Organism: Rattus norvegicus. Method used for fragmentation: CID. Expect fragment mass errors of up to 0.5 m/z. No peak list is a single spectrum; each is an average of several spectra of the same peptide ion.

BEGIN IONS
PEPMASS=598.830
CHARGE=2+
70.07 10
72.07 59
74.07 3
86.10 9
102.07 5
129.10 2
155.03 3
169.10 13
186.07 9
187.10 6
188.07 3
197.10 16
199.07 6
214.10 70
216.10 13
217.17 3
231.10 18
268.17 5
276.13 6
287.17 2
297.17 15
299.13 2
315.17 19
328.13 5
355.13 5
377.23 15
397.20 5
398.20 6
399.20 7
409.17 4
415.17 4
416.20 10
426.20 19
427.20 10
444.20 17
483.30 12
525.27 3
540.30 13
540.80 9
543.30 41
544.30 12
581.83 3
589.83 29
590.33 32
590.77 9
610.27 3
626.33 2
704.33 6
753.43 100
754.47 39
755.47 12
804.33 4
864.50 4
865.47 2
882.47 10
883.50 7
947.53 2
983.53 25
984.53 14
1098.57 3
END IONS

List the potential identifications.
1. VNTEPLPGIEK, high

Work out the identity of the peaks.
y7 = 753.43, b2 = 214.10, y5 = 543.30, y7 iso1 = 754.47, parent-H2O++ = 589.83, y9 = 983.53, b3 = 315.17, b4-H2O = 426.20, b4 = 444.20, b2-NH3 = 197.10, y7++ = 377.23, b3-H2O = 297.17, y9 iso1 = 984.53, y10-H2O++ = 540.30, y9-H2O++ = 483.30, y5 iso1 = 544.30, y8 = 882.47, Imm-P = 70.07, a4 = 416.20, a2 = 186.07, Imm-L/I = 86.10, y8 iso1 = 883.50, y2 = 276.13, y8-H2O = 864.50, y5-H2O = 525.27, a3 = 287.17, a6 = 626.33, y1-H2O = 129.10

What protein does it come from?
Phenazine biosynthesis-like domain-containing protein (Pbld, Q68G31), residues 179 to 189.